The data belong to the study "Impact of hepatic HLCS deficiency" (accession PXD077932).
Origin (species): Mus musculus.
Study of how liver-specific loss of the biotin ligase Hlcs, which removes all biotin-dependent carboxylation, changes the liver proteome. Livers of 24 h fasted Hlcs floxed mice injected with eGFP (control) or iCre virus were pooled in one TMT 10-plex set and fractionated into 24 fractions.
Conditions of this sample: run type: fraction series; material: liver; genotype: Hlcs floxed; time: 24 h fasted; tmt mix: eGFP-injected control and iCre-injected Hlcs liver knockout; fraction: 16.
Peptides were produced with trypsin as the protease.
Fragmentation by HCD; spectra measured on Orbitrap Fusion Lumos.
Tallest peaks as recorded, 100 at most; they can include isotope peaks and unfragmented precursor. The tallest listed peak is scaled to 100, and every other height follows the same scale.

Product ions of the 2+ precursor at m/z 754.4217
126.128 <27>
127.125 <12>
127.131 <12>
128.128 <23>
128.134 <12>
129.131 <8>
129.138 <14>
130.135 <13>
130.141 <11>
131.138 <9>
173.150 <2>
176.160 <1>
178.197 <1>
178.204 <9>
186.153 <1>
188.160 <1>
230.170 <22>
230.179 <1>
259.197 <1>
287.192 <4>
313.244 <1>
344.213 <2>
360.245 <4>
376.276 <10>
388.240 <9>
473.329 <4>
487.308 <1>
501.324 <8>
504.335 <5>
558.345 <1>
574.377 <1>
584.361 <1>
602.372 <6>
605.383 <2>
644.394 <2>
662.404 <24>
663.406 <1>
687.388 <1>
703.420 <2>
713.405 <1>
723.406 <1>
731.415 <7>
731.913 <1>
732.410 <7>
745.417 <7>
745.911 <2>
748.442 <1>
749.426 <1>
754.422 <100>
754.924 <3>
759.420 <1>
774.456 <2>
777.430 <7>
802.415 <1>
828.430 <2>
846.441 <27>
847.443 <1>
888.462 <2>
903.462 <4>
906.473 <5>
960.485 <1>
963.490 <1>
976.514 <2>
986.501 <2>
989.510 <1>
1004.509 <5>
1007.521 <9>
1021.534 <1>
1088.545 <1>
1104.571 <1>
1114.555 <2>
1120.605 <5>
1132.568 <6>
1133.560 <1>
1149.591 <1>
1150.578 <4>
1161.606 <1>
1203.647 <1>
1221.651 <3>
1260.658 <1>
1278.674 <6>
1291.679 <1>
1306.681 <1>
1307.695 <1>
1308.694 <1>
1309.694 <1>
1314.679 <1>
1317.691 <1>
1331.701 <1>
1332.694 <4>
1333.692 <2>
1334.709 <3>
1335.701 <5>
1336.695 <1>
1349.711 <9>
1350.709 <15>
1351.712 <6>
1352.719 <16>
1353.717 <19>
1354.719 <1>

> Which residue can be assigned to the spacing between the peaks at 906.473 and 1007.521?
The step is 101.048; threonine (T) has residue mass 101.048 and matches it.

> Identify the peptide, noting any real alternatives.
(tmt)-GTLTEDGTQK(tmt)
Confidence: near certain

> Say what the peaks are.
reporter = 126.128, reporter = 127.125, reporter = 127.131, reporter = 128.128, reporter = 128.134, reporter = 129.131, reporter = 129.138, reporter = 130.135, reporter = 130.141, reporter = 131.138, cleaved tag = 230.170, a1 = 259.197, b1 = 287.192, a2 = 360.245, y1 = 376.276, b2 = 388.240, a3 = 473.329, y2-17 = 487.308, b3 = 501.324, y2 = 504.335, a4 = 574.377, b4-18 = 584.361, b4 = 602.372, y3 = 605.383, y4-18 = 644.394, y4 = 662.404, y4 13C = 663.406, a5 = 703.420, b5-18 = 713.405, b5 = 731.415, parent-18^2+ = 745.417, parent^2+ = 754.422, parent^2+ 13C = 754.924, y5-18 = 759.420, y5 = 777.430, b6-18 = 828.430, b6 = 846.441, b6 13C = 847.443, y6-18 = 888.462, b7 = 903.462, y6 = 906.473, a8 = 976.514, b8-18 = 986.501, y7-18 = 989.510, b8 = 1004.509, y7 = 1007.521, a9 = 1104.571, b9-18 = 1114.555, y8 = 1120.605, b9 = 1132.568, y9-18 = 1203.647, y9 = 1221.651

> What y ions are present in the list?
y1, y2, y3, y4, y5, y6, y7, y8 and y9.

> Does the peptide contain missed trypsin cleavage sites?
No.

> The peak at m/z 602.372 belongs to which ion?
At m/z 602.372: b4, corresponding to the first 4 residues (GTLT), charge 1+.

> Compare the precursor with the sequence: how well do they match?
The calculated value is m/z 754.4220, and the resulting error is -0.5 ppm.